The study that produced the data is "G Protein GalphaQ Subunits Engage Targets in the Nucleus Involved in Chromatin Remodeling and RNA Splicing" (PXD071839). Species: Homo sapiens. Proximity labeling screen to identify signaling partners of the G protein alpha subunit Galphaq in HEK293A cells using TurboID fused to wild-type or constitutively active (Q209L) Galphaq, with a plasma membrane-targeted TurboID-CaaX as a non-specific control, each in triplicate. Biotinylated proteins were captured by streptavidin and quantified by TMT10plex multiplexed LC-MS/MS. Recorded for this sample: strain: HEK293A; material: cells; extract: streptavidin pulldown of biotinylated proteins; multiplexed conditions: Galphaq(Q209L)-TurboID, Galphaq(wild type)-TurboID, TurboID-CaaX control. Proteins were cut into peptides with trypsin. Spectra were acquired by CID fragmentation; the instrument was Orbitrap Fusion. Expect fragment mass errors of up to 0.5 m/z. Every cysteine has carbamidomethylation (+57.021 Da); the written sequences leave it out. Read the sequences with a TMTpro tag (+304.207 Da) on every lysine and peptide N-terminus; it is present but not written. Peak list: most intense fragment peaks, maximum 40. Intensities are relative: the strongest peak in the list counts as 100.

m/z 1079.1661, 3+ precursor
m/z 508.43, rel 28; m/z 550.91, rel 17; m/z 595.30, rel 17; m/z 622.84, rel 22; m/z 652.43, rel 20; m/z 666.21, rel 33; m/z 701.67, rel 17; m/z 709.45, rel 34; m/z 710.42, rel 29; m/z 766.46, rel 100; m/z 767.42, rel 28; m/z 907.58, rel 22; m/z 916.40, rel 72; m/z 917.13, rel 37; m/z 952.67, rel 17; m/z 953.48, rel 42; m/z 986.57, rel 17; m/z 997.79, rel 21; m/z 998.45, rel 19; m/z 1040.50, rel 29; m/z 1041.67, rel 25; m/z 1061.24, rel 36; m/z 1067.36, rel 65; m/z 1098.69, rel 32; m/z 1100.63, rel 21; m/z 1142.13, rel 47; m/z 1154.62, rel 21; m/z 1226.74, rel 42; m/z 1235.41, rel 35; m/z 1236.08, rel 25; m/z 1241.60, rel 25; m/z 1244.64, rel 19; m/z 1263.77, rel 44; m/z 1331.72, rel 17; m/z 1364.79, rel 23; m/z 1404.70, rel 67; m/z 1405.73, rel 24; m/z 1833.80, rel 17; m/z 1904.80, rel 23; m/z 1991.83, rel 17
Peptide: GGSGFGGESGGSYGGGEEASGSGGGYGGGSGK
Conf.: 0.99
Modified residues: only the fixed ones
Chemical formula: C121[13C]14H201N35[15N]4O53
Calculated mass: 3234.4583 Da
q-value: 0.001
From protein: Keratin, type I cytoskeletal 9 (KRT9, P35527)
Residues: 588-619
Protein's organism: Homo sapiens
Specificity: one end was not made by the enzyme
Order not shown by the fragments: G1-F5, G6-E8, G14-E18, G21-S22, G25-Y26, G31-K32
Assigned peaks:
m/z 508.43, rel 28, ann y2; m/z 550.91, rel 17, ann y10²⁺; m/z 595.30, rel 17, ann y3; m/z 622.84, rel 22, ann y12²⁺; m/z 652.43, rel 20, ann y4; m/z 666.21, rel 33, ann y13²⁺; m/z 701.67, rel 17, ann ?; m/z 709.45, rel 34, ann y5; m/z 710.42, rel 29, ann ?; m/z 766.46, rel 100, ann y6; m/z 767.42, rel 28, ann ?; m/z 907.58, rel 22, ann y19-H2O²⁺; m/z 916.40, rel 72, ann y19²⁺; m/z 917.13, rel 37, ann ?; m/z 952.67, rel 17, ann ?; m/z 953.48, rel 42, ann b8; m/z 986.57, rel 17, ann y8; m/z 997.79, rel 21, ann y20²⁺; m/z 998.45, rel 19, ann ?; m/z 1040.50, rel 29, ann b9; m/z 1041.67, rel 25, ann ?; m/z 1061.24, rel 36, ann y22-H2O²⁺; m/z 1067.36, rel 65, ann ?; m/z 1098.69, rel 32, ann y23²⁺; m/z 1100.63, rel 21, ann y10; m/z 1142.13, rel 47, ann y24²⁺; m/z 1154.62, rel 21, ann b11; m/z 1226.74, rel 42, ann b26-H2O²⁺; m/z 1235.41, rel 35, ann y26²⁺ or b26²⁺; m/z 1236.08, rel 25, ann ?; m/z 1241.60, rel 25, ann b12; m/z 1244.64, rel 19, ann y12; m/z 1263.77, rel 44, ann y27²⁺; m/z 1331.72, rel 17, ann y13; m/z 1364.79, rel 23, ann b30²⁺; m/z 1404.70, rel 67, ann b13; m/z 1405.73, rel 24, ann b13 M+1; m/z 1833.80, rel 17, ann b18; m/z 1904.80, rel 23, ann b19; m/z 1991.83, rel 17, ann b20